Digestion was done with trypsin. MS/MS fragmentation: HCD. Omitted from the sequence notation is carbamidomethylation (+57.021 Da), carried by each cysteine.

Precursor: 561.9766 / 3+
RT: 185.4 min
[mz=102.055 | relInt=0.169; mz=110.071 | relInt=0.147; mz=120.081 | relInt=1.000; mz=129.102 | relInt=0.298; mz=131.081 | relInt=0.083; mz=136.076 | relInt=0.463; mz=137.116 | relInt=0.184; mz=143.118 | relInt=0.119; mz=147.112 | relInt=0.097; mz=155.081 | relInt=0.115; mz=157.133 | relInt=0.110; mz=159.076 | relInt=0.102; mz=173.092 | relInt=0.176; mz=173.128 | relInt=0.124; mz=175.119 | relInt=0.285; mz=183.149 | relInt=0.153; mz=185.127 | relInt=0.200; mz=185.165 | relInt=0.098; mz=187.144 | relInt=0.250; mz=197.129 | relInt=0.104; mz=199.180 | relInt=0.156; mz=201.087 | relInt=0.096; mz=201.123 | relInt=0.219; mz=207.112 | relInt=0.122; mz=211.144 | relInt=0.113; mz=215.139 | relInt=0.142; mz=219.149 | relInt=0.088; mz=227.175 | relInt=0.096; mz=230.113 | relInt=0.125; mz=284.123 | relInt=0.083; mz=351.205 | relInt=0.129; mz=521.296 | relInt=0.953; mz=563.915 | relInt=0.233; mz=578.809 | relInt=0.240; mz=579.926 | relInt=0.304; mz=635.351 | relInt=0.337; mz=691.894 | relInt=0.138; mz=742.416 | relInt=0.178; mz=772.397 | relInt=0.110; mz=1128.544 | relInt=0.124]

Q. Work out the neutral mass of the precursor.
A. That works out to 1682.908 Da: (m/z − 1.00728) × 3.

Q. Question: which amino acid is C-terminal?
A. Arginine [R].

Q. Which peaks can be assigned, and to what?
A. y(1) +R (175.119), y(6) (772.397), y(8)++ +LR (521.296), y(9)++ +D (578.809), y(10)++ +L (635.351), y(11)++ +L (691.894), y(12)++ +T (742.416), b(2) +EA (201.087), b(3)-H2O (284.123), a(1) (102.055), a(2) (173.092), int. TL-CO (187.144), int. TL-H2O (197.129), int. LL-CO (199.180), int. TL (215.139), int. LL (227.175), imm F (120.081), imm Y (136.076)

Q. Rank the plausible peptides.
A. EATLLDLRSYLFSR - 99%

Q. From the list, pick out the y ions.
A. y1, y6, y8, y9, y10, y11 and y12.

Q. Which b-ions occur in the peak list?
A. b2.

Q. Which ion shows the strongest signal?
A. The peak at m/z 120.081 is imm F: the immonium ion of phenylalanine.

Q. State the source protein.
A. Trafficking protein particle complex subunit 10 (TRAPPC10, P48553), residues 300 to 313.